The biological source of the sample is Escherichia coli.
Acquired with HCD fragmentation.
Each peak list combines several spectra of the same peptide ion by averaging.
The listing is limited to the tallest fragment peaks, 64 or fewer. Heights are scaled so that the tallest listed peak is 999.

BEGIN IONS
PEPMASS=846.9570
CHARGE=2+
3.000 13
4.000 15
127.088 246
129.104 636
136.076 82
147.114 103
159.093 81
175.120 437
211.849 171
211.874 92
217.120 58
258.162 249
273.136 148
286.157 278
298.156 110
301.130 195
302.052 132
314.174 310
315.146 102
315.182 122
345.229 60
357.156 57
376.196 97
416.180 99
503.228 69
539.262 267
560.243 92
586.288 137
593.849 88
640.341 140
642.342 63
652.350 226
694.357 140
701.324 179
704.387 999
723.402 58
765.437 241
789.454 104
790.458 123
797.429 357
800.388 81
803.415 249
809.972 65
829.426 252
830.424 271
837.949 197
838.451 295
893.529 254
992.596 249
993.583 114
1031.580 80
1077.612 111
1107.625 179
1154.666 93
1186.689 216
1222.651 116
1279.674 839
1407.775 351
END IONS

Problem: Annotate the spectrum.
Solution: imm(Y) = 136.076, imm(W) = 159.093, y1 = 175.120, a2 = 258.162, b2 = 286.157, int(WK) = 315.182, y3 = 376.196, int(KGDD) = 416.180, y4 = 539.262, y11^2 = 640.341, y5 = 652.350, b6 = 701.324, y12^2 = 704.387, y6 = 765.437, y13^2 = 797.429, parent-18^2 = 837.949, parent-17^2 = 838.451, y7 = 893.529, y8 = 992.596, y8 13C = 993.583, y9 = 1107.625, b10 = 1154.666, y10 = 1222.651, y11 = 1279.674, y12 = 1407.775

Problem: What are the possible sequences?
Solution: VWKGDDVKLIYSNR
Reliability: 0.99
Runners-up: -

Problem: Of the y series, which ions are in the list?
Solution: y1, y3, y4, y5, y6, y7, y8, y9, y10, y11, y12 and y13.

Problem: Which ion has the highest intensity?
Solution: What appears at m/z 704.387 is y12^2, namely the last 12 residues (KGDDVKLIYSNR), charge 2+.

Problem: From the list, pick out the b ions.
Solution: b2, b6 and b10.